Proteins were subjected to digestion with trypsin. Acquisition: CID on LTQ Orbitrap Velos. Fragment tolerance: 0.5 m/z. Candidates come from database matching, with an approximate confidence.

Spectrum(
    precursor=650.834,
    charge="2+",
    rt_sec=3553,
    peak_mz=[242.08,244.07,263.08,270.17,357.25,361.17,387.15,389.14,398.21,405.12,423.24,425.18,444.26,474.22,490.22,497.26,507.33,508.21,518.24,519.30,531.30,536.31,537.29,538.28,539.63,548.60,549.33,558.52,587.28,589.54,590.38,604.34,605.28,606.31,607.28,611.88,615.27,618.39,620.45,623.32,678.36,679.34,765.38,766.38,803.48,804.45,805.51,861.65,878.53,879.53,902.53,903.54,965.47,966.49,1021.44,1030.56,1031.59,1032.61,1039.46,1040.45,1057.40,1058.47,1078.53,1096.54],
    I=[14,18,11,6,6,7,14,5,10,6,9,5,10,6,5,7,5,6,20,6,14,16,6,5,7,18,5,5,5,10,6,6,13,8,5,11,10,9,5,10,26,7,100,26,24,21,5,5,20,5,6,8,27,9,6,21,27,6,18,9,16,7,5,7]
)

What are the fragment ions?
244.07 -> y2 +PK, 357.25 -> y3 +L, 444.26 -> y4 +S, 531.30 -> y5 +S, 678.36 -> y6 +F, 765.38 -> y7 +S, 878.53 -> y8 +I, 965.47 -> y9 +S, 1096.54 -> y10 +M, 423.24 -> b4, 536.31 -> b5 +I, 623.32 -> b6 +S, 1057.40 -> b10, 1078.53 -> y10-H2O, 405.12 -> b4-H2O, 518.24 -> b5-H2O, 605.28 -> b6-H2O, 1039.46 -> b10-H2O, 508.21 -> a5, 519.30 -> b5-H2O isotope, 537.29 -> b5 isotope, 679.34 -> y6 isotope, 766.38 -> y7 isotope, 879.53 -> y8 isotope, 966.49 -> y9 isotope, 1040.45 -> b10-H2O isotope, 1058.47 -> b10 isotope

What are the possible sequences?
{"GFMSISFSSLPK": "almost certain, 99%"}

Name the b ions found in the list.
b4, b5, b6 and b10.